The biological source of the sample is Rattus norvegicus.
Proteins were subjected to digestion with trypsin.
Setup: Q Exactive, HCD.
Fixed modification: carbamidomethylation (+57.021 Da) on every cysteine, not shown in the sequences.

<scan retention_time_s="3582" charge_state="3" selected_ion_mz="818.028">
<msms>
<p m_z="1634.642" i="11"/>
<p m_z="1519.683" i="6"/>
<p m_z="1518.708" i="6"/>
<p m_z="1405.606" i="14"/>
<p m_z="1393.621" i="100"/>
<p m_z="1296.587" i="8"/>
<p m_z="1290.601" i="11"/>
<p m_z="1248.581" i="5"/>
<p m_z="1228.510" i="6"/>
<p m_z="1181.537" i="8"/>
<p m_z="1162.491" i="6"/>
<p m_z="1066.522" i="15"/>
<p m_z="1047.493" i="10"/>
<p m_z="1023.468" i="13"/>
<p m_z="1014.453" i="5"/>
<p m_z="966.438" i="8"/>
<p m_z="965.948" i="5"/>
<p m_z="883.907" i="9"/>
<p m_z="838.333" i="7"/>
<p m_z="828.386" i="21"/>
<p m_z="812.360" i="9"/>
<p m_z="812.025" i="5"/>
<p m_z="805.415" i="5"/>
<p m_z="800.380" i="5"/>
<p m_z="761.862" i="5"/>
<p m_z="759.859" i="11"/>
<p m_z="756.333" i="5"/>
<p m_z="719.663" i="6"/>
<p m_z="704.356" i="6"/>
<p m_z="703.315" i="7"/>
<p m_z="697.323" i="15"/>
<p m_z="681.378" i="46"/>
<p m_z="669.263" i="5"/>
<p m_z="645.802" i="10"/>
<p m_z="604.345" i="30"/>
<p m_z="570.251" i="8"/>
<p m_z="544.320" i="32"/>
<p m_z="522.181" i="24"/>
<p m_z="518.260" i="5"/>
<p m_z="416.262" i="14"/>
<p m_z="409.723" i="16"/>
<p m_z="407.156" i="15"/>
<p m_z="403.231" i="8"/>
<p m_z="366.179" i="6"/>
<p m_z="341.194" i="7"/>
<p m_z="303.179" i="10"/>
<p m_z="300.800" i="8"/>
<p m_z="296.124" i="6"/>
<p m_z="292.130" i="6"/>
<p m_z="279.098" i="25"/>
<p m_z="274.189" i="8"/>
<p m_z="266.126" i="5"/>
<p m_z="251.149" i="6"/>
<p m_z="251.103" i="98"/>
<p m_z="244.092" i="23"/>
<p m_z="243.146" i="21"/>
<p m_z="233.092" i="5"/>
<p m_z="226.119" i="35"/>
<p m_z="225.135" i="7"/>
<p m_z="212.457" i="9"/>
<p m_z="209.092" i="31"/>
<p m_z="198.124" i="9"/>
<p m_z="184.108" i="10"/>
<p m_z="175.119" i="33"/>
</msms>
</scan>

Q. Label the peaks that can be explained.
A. 175.119: y(1), 244.092: internal QD, 251.103: a(2), 251.149: internal HL, 266.126: internal QH, 279.098: b(2), 292.130: internal YQ, 303.179: y(2), 341.194: y(5)(2+), 366.179: internal HLD, 407.156: b(3), 409.723: y(6)(2+), 416.262: y(3), 522.181: b(4), 544.320: y(4), 645.802: y(10)(2+), 669.263: b(5), 681.378: y(5), 703.315: y(11)(2+), 759.859: y(12)(2+), 812.025: precursor-H2O(3+), 812.360: precursor-NH3(3+), 828.386: y(13)(2+), 883.907: y(14)-NH3(2+), 965.948: y(15)(2+), 1014.453: y(16)-H2O(2+), 1023.468: y(16)(2+), 1047.493: y(8), 1162.491: b(9), 1290.601: y(10), 1405.606: y(11), 1518.708: y(12), 1634.642: b(13)

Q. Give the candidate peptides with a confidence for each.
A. DYQDFQHLDNENDHHQLQR
Conf.: secure